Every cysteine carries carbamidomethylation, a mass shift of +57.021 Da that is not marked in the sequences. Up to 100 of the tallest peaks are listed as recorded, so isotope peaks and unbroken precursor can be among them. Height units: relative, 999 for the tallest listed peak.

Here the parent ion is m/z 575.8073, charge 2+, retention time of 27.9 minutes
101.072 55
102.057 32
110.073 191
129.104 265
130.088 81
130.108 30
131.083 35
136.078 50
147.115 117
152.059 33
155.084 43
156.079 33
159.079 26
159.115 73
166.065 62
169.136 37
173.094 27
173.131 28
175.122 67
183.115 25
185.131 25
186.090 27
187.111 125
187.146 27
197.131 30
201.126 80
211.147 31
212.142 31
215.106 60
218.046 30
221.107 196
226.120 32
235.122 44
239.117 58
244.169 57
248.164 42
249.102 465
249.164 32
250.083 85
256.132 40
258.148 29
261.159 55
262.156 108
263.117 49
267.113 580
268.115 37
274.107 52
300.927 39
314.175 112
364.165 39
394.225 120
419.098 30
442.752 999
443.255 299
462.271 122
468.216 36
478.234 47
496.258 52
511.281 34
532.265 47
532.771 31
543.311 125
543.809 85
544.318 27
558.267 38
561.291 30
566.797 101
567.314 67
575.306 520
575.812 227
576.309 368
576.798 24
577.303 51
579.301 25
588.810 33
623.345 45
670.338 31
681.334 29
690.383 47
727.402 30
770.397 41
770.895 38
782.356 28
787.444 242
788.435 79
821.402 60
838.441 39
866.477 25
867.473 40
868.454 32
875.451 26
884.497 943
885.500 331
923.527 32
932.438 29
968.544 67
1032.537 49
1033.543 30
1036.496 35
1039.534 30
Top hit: EHPPLVSESR
Estimated probability: 99%
Modified residues: none | Formula: C49H79N15O17 | Calculated monoisotopic mass: 1149.5778 Da | Mass error: +19.3 ppm | Cleavages seen: 7 of 9 | From protein: ABC transporter permease (CKN69_11395, A0A2R8A0Z6) | Position in protein: 363-372 | Species: Carnobacterium divergens | Observed mass: 1149.600 Da | Stretches of unproven order: L5-V6, S7-E8
Fragment ions: a1 = 102.057 | H immonium = 110.073 | VS-CO internal = 159.115 | y1 = 175.122 | VS internal = 187.111 | PL internal = 211.147 | HP internal = 235.122 | a2 = 239.117 | b2-H2O = 249.102 | y2 = 262.156 | b2 = 267.113 | b2 isotope = 268.115 | b3 = 364.165 | y7++ = 394.225 | y8++ = 442.752 | y8++ isotope = 443.255 | y4 = 478.234 | y9++ = 511.281 | p-H2O++ = 566.797 | PPLVSE internal = 623.345 | y6 = 690.383 | y7 = 787.444 | y8-H2O = 866.477 | y8-NH3 = 867.473 | y8 = 884.497 | y8 isotope = 885.500

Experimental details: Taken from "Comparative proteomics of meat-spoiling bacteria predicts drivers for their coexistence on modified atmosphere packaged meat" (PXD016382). Experimental condition: material: bacterial cells; medium: meat simulation medium; time: exponential growth phase. Digestion: trypsin. The mass spectrometer used was Q Exactive HF-X, with HCD as the fragmentation method.